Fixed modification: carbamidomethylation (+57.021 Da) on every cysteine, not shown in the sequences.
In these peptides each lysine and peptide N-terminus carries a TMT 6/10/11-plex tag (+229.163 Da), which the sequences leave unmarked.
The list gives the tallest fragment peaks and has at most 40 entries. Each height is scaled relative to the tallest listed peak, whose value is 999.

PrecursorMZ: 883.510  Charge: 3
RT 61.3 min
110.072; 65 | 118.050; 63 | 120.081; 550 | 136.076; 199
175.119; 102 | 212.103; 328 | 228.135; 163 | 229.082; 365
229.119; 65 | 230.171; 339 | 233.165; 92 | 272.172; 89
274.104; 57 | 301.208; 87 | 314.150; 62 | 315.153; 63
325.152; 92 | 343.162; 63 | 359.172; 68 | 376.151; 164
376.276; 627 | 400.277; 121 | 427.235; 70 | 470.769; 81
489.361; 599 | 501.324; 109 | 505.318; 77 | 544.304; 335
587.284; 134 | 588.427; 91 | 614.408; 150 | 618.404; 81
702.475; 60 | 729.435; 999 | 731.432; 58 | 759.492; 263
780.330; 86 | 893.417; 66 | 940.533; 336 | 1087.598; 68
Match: AVTLDPNFLDAYINLGNVLK (99%)
PTMs: only the fixed ones | Molecular formula: C117[13C]8H200N26[15N]2O34 | Share of listed intensity explained: 72% | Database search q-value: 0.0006 | Observed mass: 2647.508 Da | Residues the ladder does not order: P6-N7, L9-L15
Identified fragments:
  120.081 imm(F)
  136.076 imm(Y)
  212.103 internal PN
  228.135 internal IN
  229.119 internal LD
  230.171 intact tag
  301.208 b1+
  359.172 internal PNF
  376.276 y1+
  400.277 b2+
  489.361 y2+
  501.324 b3+
  587.284 internal PNFLD
  588.427 y3+
  614.408 b4+
  702.475 y4+
  729.435 b5+
  759.492 y5+
  940.533 b7+
  1087.598 b8+

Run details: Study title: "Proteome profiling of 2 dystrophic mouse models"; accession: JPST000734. Sample: Mus musculus. Proteome profiling of tibialis anterior muscle from wild-type C57BL/6 mice and two dystrophin-deficient Duchenne muscular dystrophy models (mdx and mdx52) at three ages, with three mice per group. Each age was analysed as one TMT10 set containing all three genotypes, then fractionated by peptide isoelectric focusing. The sample: strain: C57BL/6 background; material: tibialis anterior muscle; health: mixed: healthy and Duchenne muscular dystrophy models; multiplexed genotypes: wild type, mdx, mdx52 (3 mice each); fraction: IEF fraction 24. Enzyme: trypsin. Acquisition details: instrument Q Exactive, fragmentation HCD.